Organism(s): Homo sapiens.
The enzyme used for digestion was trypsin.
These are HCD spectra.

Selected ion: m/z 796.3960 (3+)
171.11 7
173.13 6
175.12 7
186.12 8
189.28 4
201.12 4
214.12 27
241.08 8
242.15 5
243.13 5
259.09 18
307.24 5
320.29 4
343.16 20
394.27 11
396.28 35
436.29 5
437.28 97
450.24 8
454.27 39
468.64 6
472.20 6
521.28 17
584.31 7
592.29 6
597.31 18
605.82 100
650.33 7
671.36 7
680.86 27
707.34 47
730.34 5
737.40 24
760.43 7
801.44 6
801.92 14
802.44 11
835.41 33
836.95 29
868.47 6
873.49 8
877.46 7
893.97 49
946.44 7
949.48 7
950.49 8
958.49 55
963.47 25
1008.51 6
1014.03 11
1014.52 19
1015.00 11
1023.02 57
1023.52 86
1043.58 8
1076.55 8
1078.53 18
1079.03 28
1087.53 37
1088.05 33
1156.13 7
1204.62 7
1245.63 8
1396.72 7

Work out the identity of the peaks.
y18^2+ iso1 at 1023.52 | y18^2+ at 1023.02 | y17^2+ at 958.49 | y16^2+ at 893.97 | y6 at 707.34 | y19^2+ at 1087.53 | y7 at 835.41 | y15^2+ at 836.95 | y19-NH3^2+ at 1079.03 | y12^2+ at 680.86 | b2 at 214.12 | y8 at 963.47 | y13^2+ at 737.40 | b3 at 343.16 | y18-NH3^2+ at 1014.52 | int EE at 259.09 | y19-H2O^2+ at 1078.53 | y4 at 521.28 | y3 at 450.24 | y9 at 1076.55 | a2 at 186.12 | int EE-H2O at 241.08 | y17-H2O^2+ at 949.48 | y11 at 1204.62 | y5 at 650.33 | y8-NH3 at 946.44 | y1 at 175.12 | b10^2+ at 592.29 | y14^2+ at 801.44 | b4 at 472.20 | int LE at 243.13 | int QL at 242.15

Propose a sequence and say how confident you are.
(+43.01)-GLEEENAQLRGALQQGEAFQR
Certainty: 0.99

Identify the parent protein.
Pre-B-cell leukemia transcription factor-interacting protein 1 (PBXIP1, Q96AQ6), residues 305 to 325.

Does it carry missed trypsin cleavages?
The peptide has 1, after R10.

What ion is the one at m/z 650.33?
The peak at m/z 650.33 belongs to y5, i.e. the last 5 residues (EAFQR), charge 1+.

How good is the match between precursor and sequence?
theoretical_mz=796.3948; error=+1.5 ppm.